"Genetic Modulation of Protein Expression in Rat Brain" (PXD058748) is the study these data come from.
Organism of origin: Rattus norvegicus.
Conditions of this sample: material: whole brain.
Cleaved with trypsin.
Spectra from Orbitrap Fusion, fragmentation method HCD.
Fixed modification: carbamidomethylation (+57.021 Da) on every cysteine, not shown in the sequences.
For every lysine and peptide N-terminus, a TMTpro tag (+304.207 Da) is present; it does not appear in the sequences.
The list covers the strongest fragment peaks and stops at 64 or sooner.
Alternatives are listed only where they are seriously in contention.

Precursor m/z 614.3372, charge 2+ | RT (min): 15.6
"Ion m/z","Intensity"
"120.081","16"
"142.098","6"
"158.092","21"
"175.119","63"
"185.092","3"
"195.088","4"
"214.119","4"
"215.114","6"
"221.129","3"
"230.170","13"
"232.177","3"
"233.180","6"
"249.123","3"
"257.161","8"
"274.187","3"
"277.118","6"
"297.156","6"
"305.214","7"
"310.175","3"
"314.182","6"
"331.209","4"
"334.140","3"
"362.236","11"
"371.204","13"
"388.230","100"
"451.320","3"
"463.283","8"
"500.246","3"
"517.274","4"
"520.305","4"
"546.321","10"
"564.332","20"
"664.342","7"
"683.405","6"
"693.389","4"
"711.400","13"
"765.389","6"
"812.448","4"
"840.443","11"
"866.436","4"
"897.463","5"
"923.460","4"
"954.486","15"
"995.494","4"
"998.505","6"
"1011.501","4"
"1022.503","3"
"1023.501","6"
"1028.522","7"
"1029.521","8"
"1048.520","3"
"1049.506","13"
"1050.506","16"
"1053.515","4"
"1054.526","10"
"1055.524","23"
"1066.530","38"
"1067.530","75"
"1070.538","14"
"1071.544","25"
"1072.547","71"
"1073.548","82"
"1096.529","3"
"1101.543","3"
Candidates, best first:
* GTTFEGGVR: 99%
PTMs: only the fixed ones | Calculated monoisotopic mass: 1226.6580 Da | Intensity explained: 45% | Backbone bonds with an ion: 8 of 8 | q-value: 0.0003 | Source protein: Arylsulfatase A (Arsa, F7FF93) | Residues: 303-311 | Neutral mass: 1226.660 Da | Order taken from the database: none
Interpreted peaks: immonium F at 120.081, y(1)-NH3 at 158.092, y(1) at 175.119, int(GGV) at 214.119, int(TF-CO) at 221.129, int(TF) at 249.123, y(2)-NH3 at 257.161, y(2) at 274.187, int(FE) at 277.118, whole tag at 305.214, y(3)-NH3 at 314.182, y(3) at 331.209, int(FEG) at 334.140, b(1) at 362.236, y(4)-NH3 at 371.204, y(4) at 388.230, b(2) at 463.283, y(5)-NH3 at 500.246, y(5) at 517.274, b(3)-H2O at 546.321, b(3) at 564.332, y(6) at 664.342, a(4) at 683.405, b(4)-H2O at 693.389, b(4) at 711.400, y(7) at 765.389, a(5) at 812.448, b(5) at 840.443, y(8) at 866.436, b(6) at 897.463, b(7) at 954.486